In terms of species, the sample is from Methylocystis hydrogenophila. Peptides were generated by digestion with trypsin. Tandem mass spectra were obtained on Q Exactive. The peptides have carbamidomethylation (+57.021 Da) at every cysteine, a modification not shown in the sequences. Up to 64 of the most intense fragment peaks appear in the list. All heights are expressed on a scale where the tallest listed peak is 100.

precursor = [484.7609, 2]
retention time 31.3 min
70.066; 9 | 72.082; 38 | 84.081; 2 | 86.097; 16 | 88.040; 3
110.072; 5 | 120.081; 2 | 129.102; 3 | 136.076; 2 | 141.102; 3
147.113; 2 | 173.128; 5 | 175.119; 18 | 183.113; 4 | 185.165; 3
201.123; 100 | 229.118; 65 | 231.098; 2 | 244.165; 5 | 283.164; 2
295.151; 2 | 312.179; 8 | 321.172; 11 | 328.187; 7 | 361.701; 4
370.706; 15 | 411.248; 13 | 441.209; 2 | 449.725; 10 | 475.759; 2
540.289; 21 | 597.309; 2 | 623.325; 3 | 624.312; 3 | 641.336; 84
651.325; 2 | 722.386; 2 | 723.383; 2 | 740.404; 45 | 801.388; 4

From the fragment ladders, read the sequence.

Precursor record: m/z 484.7609 | charge 2+ | neutral mass 967.507 Da.

Reading from the C-terminal end, the y series starts at water plus a proton (19.018):
y1 175.119: +156.101 = R
y2 312.179: +137.060 = H
y3 411.248: +99.069 = V
y4 540.289: +129.041 = E
y5 641.336: +101.047 = T
y6 740.404: +99.068 = V
The last y ion falls 228.11 short of MH+, which corresponds to possibly D + L/I, or E + V, or M + P

The b series is read from the N-terminus and starts from a proton (1.007):
b2 229.118: +228.111 = possibly D + L/I, or E + V, or M + P
b3 328.187: +99.069 = V

Partial sequence: <gap 228.111>VTEVHR.

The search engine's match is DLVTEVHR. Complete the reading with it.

228.111 = DL (calculated 228.111)
The whole peptide comes to 967.509 Da, against 967.507 measured.

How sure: confident, 99%
Peak assignments: 72.082 immonium V | 86.097 immonium L/I | 88.040 a1 | 110.072 immonium H | 175.119 y1 | 201.123 a2 | 229.118 b2 | 231.098 internal TE | 295.151 y2-NH3 | 312.179 y2 | 321.172 y5++ | 328.187 b3 | 361.701 y6-H2O++ | 370.706 y6++ | 411.248 y3 | 475.759 p-H2O++ | 540.289 y4 | 623.325 y5-H2O | 624.312 y5-NH3 | 641.336 y5 | 723.383 y6-NH3 | 740.404 y6